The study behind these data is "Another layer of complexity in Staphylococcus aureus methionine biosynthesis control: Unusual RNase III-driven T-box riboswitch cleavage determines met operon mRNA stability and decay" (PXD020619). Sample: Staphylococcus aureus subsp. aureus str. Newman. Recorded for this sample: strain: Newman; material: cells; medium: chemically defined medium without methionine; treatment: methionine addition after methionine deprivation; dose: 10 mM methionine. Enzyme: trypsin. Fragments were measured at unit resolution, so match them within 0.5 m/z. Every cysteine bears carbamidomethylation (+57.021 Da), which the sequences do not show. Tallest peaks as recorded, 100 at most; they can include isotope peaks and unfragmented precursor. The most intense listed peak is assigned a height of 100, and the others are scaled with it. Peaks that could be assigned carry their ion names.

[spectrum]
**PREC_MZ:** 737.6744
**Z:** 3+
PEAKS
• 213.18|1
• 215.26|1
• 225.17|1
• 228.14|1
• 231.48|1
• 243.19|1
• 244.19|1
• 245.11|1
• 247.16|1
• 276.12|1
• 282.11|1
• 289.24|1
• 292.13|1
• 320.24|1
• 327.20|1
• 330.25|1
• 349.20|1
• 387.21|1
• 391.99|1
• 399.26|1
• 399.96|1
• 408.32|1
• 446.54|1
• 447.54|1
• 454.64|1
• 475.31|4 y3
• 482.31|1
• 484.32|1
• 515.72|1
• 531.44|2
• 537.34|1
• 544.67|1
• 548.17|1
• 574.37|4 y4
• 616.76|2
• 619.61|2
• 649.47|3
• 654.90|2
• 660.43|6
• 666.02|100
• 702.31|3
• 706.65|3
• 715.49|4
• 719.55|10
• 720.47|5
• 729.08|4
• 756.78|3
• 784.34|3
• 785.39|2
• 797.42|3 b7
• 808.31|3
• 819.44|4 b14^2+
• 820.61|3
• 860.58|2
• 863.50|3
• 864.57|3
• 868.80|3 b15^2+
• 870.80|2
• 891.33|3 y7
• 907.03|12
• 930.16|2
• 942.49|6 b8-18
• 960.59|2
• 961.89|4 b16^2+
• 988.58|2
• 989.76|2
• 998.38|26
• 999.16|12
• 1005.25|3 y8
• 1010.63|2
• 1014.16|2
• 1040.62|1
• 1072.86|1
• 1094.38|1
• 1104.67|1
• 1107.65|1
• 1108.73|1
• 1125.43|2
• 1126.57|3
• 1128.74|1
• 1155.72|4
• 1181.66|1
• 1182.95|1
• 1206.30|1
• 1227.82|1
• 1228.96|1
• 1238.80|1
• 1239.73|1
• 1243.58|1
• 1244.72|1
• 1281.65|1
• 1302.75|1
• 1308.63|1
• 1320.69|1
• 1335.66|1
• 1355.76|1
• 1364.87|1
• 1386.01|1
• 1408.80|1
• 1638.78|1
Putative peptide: HESPQAFYFVNGEMVWNR - fairly confident
PTMs: none
Elemental formula: C101H139N27O28S
Calculated mass: 2210.0004 Da
Precursor mass error: +0.5 ppm
Explained intensity: 11%
Backbone bonds with an ion: 6 of 17
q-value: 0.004
Species: Staphylococcus aureus
Neutral mass: 2210.001 Da